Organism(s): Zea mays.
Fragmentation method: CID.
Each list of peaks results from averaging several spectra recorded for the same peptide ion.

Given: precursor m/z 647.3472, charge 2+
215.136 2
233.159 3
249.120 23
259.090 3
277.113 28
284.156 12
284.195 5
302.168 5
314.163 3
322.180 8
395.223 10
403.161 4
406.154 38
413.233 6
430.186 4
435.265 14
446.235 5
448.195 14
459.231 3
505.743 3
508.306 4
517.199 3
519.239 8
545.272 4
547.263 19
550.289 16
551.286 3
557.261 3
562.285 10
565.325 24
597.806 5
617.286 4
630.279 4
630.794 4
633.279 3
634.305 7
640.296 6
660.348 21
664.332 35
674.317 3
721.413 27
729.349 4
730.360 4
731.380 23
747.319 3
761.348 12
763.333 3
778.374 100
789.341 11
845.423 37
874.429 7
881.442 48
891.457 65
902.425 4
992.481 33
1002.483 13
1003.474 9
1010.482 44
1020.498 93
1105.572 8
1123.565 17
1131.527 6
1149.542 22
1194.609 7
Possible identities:
* VAIEC[Carbamidomethyl]GVGIFTK (99%)
Modified residues: carbamidomethylation on C5; Intensity explained: 26%; Bonds covered: 9 of 11; Order not fixed by the main ion series: F10-K12
Assigned peaks:
215.136 2 unknown
233.159 3 unknown
249.120 23 unknown
259.090 3 unknown
277.113 28 unknown
284.156 12 unknown
284.195 5 b3
302.168 5 unknown
314.163 3 internal-AIE
322.180 8 unknown
395.223 10 y3
403.161 4 internal-IEC[Carbamidomethyl]
406.154 38 unknown
413.233 6 b4
430.186 4 unknown
435.265 14 unknown
446.235 5 unknown
448.195 14 unknown
459.231 3 unknown
505.743 3 y9^2+
508.306 4 y4
517.199 3 unknown
519.239 8 unknown
545.272 4 unknown
547.263 19 unknown
550.289 16 unknown
551.286 3 unknown
557.261 3 unknown
562.285 10 y10^2+
565.325 24 y5
597.806 5 y11^2+
617.286 4 unknown
630.279 4 b6
630.794 4 unknown
633.279 3 unknown
634.305 7 unknown
640.296 6 unknown
660.348 21 unknown
664.332 35 unknown
674.317 3 unknown
721.413 27 y7
729.349 4 b7
730.360 4 unknown
731.380 23 unknown
747.319 3 unknown
761.348 12 unknown
763.333 3 unknown
778.374 100 unknown
789.341 11 unknown
845.423 37 unknown
874.429 7 unknown
881.442 48 y8
891.457 65 unknown
902.425 4 unknown
992.481 33 y9-H2O
1002.483 13 unknown
1003.474 9 unknown
1010.482 44 y9
1020.498 93 unknown
1105.572 8 unknown
1123.565 17 y10
1131.527 6 unknown
1149.542 22 unknown
1194.609 7 y11